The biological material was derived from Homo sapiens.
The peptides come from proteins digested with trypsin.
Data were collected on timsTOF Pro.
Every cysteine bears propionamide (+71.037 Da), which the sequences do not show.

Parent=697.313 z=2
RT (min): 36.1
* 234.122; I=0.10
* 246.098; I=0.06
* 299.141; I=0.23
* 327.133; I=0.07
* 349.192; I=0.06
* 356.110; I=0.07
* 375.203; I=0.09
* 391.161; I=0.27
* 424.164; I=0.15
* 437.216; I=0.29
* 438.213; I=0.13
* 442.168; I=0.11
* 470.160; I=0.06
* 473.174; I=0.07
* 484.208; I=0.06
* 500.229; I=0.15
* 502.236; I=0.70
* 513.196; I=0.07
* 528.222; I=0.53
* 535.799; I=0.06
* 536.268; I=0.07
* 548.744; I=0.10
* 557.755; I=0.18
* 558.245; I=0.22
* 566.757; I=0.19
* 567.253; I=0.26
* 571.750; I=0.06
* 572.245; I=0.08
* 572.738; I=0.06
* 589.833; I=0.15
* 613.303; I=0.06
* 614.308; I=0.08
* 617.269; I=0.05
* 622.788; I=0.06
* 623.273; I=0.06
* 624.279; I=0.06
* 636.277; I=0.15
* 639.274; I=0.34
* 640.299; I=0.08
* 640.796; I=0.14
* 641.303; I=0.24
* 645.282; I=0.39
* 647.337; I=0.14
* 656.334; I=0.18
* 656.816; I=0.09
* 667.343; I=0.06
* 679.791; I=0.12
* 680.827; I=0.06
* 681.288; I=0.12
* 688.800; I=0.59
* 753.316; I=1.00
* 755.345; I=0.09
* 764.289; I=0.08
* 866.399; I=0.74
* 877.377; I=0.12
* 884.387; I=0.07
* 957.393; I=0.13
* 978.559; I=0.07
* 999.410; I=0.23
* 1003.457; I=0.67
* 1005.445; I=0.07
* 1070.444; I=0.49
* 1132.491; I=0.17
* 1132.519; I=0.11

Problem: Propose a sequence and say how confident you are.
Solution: NFEHLNSDFDR
Estimated confidence: 99%

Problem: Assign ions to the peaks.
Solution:
234.122 a2
391.161 b3
437.216 y3
502.236 y8^2+
528.222 b4
557.755 y9-H2O^2+
558.245 y9-NH3^2+
566.757 y9^2+
624.279 b5-NH3
639.274 y5
640.299 y10^2+
641.303 b5
688.800 parent-NH3^2+
753.316 y6
755.345 b6
866.399 y7
957.393 b8
1003.457 y8
1132.491 y9

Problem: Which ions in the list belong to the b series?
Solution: b3, b4, b5, b6 and b8.

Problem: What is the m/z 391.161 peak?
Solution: The annotation at m/z 391.161 is b3, which stands for the first 3 residues (NFE), charge 1+.

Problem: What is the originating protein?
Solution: NADP-dependent malic enzyme (ME1, P48163), residues 61 to 71.

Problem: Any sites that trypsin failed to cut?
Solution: The peptide contains none.